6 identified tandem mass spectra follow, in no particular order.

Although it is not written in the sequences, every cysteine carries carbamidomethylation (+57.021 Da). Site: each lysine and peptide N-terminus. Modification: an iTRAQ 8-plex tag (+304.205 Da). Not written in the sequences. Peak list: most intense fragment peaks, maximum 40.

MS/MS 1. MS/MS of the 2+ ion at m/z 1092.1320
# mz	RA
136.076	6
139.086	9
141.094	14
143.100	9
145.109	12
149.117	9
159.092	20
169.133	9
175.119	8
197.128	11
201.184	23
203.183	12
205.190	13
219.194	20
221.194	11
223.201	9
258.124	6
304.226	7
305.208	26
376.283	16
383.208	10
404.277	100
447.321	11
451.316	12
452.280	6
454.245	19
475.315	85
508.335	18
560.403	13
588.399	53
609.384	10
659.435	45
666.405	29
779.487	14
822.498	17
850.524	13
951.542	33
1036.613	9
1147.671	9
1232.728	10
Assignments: {"Y immonium": 136.076, "W immonium": 159.092, "int(PV-CO)": 169.133, "int(PV)": 197.128, "int(WA)": 258.124, "a1": 376.283, "int(PVW)": 383.208, "b1": 404.277, "a2": 447.321, "y1": 451.316, "int(PVWA)": 454.245, "b2": 475.315, "y2": 508.335, "a3": 560.403, "b3": 588.399, "y3": 609.384, "b4": 659.435, "y4": 666.405, "y5": 779.487, "b5": 822.498, "y6": 850.524, "b6": 951.542, "y7": 1036.613, "b8": 1147.671, "y9": 1232.728}
Assignment: VAIAYEPVWAIGTGK
Reliability: firm
Not ruled out: none
PTMs: only the fixed ones | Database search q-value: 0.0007 | Protein: Triosephosphate isomerase (PHATRDRAFT_50738, B7FT67) | Measured neutral mass: 2182.249 Da

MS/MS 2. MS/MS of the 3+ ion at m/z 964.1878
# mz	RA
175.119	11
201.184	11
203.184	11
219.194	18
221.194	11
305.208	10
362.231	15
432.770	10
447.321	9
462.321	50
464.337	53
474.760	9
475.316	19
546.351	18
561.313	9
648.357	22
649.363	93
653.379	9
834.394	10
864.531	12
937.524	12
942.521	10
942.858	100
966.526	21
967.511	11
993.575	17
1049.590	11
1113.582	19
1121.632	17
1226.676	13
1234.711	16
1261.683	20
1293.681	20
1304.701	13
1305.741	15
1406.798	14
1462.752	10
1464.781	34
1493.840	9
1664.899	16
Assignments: {"y1": 175.119, "b1": 362.231, "y4++": 432.770, "a2": 447.321, "b2": 475.316, "b3": 546.351, "y6++": 561.313, "y8++": 653.379, "y4": 864.531, "prec-CH4SO+++": 942.858, "b7": 966.526, "y5": 993.575, "b8-CH4SO": 1049.590, "b8": 1113.582, "y6": 1121.632, "b9": 1226.676, "y7": 1234.711, "y8": 1305.741, "y9": 1406.798, "y10": 1493.840, "y12": 1664.899}
Assignment: GLAM(+15.99)SSVFIGNSTAIQEAWKR
Reliability: firm
Not ruled out: none
PTMs: oxidation on M4 | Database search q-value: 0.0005 | Measured neutral mass: 2889.542 Da

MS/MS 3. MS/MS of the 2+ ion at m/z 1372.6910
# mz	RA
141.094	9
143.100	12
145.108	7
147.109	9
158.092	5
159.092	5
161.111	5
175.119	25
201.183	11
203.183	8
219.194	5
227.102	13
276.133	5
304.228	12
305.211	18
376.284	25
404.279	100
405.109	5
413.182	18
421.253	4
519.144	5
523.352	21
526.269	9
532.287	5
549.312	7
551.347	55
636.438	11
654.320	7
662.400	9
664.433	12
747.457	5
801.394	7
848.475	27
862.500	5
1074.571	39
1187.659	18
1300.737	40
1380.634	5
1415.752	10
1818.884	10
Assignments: {"y1-NH3": 158.092, "W immonium": 159.092, "y1": 175.119, "int(PE)": 227.102, "int(QF)": 276.133, "whole tag": 305.211, "a1": 376.284, "b1": 404.279, "int(CED)": 405.109, "int(PEW)": 413.182, "y3": 421.253, "a2": 523.352, "y4-NH3": 532.287, "y4": 549.312, "b2": 551.347, "a3": 636.438, "int(PEWLQ)": 654.320, "y5": 662.400, "b3": 664.433, "int(PEWLQF)": 801.394, "y6": 848.475, "b5-CH4SO": 862.500, "y8": 1074.571, "y9": 1187.659, "y10": 1300.737, "b9-CH4SO": 1380.634, "y11": 1415.752, "y14": 1818.884}
Assignment: VFIM(+15.99)DNCEDILPEWLQFVR
Reliability: firm
Not ruled out: none
PTMs: oxidation on M4 | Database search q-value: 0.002 | Protein: Heat shock protein 90 (Q5DK78) | Measured neutral mass: 2743.367 Da

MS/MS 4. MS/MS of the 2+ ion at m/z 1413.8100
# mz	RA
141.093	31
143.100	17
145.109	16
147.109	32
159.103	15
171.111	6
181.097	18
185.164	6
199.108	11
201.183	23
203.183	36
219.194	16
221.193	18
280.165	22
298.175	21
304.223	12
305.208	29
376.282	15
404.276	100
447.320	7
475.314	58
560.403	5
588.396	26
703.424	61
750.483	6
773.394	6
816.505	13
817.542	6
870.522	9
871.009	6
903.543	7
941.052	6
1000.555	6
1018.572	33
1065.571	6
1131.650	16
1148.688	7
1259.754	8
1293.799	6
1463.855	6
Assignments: {"int(LG)": 171.111, "int(PT-H2O)": 181.097, "int(PT)": 199.108, "int(PTV-H2O)": 280.165, "int(PTV)": 298.175, "whole tag": 305.208, "a1": 376.282, "b1": 404.276, "a2": 447.320, "b2": 475.314, "a3": 560.403, "b3": 588.396, "b4": 703.424, "b5": 816.505, "b6": 903.543, "b12++": 941.052, "b7-H2O": 1000.555, "b7": 1018.572, "b8": 1131.650}
Assignment: VALDLSDLKGFLGTEEPTVIT
Reliability: good
Not ruled out: none
PTMs: only the fixed ones | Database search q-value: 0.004 | Protein: UDP-Glucose-Pyrophosphorylase/Phosphoglucomutase (UGP/PGM, B7GE51) | Measured neutral mass: 2825.605 Da

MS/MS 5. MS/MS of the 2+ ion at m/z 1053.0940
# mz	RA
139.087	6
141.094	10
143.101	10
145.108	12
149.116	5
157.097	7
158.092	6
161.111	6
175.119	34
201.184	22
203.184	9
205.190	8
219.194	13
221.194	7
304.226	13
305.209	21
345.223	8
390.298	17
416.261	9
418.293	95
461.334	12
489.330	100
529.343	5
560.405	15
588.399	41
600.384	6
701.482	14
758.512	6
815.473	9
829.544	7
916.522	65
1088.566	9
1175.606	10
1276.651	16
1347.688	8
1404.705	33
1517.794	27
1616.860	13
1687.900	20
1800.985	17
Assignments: {"y1-NH3": 158.092, "y1": 175.119, "y3": 345.223, "a1": 390.298, "y4": 416.261, "b1": 418.293, "a2": 461.334, "b2": 489.330, "y5": 529.343, "a3": 560.405, "b3": 588.399, "y6": 600.384, "b4": 701.482, "b5": 758.512, "y9": 815.473, "b6": 829.544, "y10": 916.522, "y12": 1088.566, "y13": 1175.606, "y14": 1276.651, "y15": 1347.688, "y16": 1404.705, "y17": 1517.794, "y18": 1616.860, "y19": 1687.900}
Assignment: LAVLGATSGDTGSAAIAGLR
Reliability: firm
Not ruled out: none
PTMs: only the fixed ones | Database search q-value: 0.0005 | Protein: Tryptophan synthase beta chain-like PALP domain-containing protein (PTTT1_LOCUS20347, A0A8J9X3H5) | Measured neutral mass: 2104.173 Da

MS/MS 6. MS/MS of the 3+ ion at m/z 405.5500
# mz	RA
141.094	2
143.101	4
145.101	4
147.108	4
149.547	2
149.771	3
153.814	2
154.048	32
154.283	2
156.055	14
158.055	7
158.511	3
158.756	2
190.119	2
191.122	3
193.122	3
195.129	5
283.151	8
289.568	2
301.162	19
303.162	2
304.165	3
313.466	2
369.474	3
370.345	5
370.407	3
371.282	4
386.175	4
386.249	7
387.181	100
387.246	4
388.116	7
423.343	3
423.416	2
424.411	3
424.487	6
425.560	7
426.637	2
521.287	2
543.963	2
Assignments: {"y2": 304.165, "b2": 521.287}
Assignment: SELGYGER
Reliability: good
Not ruled out: none
PTMs: only the fixed ones | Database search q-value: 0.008 | Protein: peptidylprolyl isomerase (PHATRDRAFT_9400, B7FPT3) | Measured neutral mass: 1213.628 Da

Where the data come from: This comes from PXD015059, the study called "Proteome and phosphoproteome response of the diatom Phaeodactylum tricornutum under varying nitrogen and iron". Taxon: Phaeodactylum tricornutum. Proteolysis was carried out with trypsin. Instrument = LTQ Orbitrap Velos.